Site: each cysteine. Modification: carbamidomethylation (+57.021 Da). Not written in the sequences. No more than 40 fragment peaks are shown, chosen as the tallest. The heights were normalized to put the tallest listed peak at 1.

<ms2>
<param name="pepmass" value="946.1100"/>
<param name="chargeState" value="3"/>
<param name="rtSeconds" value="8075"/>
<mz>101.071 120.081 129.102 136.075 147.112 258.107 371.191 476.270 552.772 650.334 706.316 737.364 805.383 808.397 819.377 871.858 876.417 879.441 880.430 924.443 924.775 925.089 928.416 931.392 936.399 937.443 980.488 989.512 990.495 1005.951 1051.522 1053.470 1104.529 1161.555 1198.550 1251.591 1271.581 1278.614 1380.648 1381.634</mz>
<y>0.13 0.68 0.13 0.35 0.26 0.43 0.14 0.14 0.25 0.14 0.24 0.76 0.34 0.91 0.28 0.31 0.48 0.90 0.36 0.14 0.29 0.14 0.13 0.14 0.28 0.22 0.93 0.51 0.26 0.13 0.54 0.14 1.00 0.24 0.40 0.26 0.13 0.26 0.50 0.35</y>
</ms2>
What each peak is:
mz,ion
147.112,y1 +K
476.270,y4 +SLE
650.334,y6 +SS
737.364,y7 +S
808.397,y8 +A
879.441,y9 +A
980.488,y10 +T
1051.522,y11 +A
129.102,y1-H2O
1005.951,b17-H2O++
120.081,immonium F
136.075,immonium Y
Peptide: (+43.01)-EKLCYVALDFENEMATAASSSSLEK, medium or EK(+43.01)LCYVALDFENEMATAASSSSLEK, very low

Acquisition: The biological source of the sample is Homo sapiens. Peptides were produced with trypsin as the protease. Fragmentation was done with HCD.